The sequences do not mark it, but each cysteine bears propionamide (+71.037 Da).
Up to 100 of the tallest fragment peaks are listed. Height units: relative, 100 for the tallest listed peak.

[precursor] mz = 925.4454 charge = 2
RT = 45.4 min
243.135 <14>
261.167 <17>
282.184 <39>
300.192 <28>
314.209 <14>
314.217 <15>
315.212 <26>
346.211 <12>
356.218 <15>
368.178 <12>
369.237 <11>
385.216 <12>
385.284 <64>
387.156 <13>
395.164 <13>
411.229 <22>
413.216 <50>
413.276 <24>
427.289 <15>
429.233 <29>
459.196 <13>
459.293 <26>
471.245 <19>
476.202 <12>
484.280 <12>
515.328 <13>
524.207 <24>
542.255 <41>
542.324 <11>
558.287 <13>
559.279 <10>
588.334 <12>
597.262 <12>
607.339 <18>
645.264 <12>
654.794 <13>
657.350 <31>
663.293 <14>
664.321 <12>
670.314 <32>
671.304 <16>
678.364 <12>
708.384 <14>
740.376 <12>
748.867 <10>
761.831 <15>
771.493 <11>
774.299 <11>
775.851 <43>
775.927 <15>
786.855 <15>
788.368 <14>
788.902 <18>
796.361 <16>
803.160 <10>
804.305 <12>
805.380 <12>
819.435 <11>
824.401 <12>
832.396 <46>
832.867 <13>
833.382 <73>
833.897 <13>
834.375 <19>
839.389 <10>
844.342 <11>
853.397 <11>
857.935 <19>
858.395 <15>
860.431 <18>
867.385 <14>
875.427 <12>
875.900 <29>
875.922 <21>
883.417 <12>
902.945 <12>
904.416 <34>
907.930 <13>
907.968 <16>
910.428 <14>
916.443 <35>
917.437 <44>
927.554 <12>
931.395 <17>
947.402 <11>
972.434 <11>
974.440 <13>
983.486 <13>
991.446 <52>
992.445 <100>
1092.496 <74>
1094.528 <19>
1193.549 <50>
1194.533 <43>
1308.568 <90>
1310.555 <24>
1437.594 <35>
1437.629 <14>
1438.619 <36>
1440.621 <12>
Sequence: VSLLEDTTSAYQEHEK, near certain, 99%
Mods: none
Share of listed intensity explained: 45%
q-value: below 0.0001
Protein: Nesprin-1 (SYNE1, Q8NF91)
Species: Homo sapiens
Stretches of unproven order: H14-K16
Assignments: y11+ = 1308.57; y9+ = 1092.50; y6+ = 833.38; a4+ = 385.28; y8+ = 991.45; y3+ = 413.22; y10+ = 1193.55; y14++ = 832.40; y13++ = 775.85; y4+ = 542.26; b3-H2O+ = 282.18; prec-H2O++ = 916.44; y7+ = 904.42; y5+ = 670.31; b6+ = 657.35; y15++ = 875.90; b3+ = 300.19; internal QEHE = 524.21; b4+ = 413.28; internal LLED = 471.25; internal LLE = 356.22; y15-NH3++ = 867.39; y12+ = 1437.63; internal SLL = 314.21; y8-NH3+ = 974.44; y11++ = 654.79; b7-H2O+ = 740.38; b5+ = 542.32
Likely co-fragmented peptide: AGINQNM(ox)DAVTEELQAK, charge 2, m/z 924.44; its peaks: y3+ = 346.21; y4+ = 459.29; y5+ = 588.33; b9+ = 931.40

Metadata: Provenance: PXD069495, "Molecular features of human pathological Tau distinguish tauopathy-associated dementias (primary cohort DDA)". Sample organism: Homo sapiens. Cortex homogenised, sarkosyl-insoluble fraction isolated by ultracentrifugation, FASP trypsin digestion with acrylamide alkylation, C18 desalting; nanoElute C18 90 min gradient on timsTOF Pro in DDA-PASEF mode. Cleavage enzyme: trypsin. Instrument | timsTOF Pro.